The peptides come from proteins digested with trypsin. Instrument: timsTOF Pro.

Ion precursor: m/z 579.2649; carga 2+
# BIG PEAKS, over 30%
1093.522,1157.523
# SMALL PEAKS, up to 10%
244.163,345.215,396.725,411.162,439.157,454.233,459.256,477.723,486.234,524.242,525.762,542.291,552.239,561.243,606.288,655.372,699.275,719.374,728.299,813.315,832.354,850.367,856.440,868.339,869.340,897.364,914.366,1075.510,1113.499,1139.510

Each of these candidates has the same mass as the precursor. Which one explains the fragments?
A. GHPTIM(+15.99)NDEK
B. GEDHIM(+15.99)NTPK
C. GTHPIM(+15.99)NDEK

GEDHIM(+15.99)NTPK, labeled B.

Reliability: almost certain, 99%
Peaks accounted for:
1157.523  p
439.157  b4
524.242  a5
552.239  b5
606.288  y5
411.162  a4
244.163  y2
914.366  b8
719.374  y6
486.234  y8++
655.372  y6-CH4SO
856.440  y7
813.315  b7
454.233  y8-CH4SO++
542.291  y5-CH4SO
699.275  b6
345.215  y3
477.723  y8-NH3++
850.367  b8-CH4SO
459.256  y4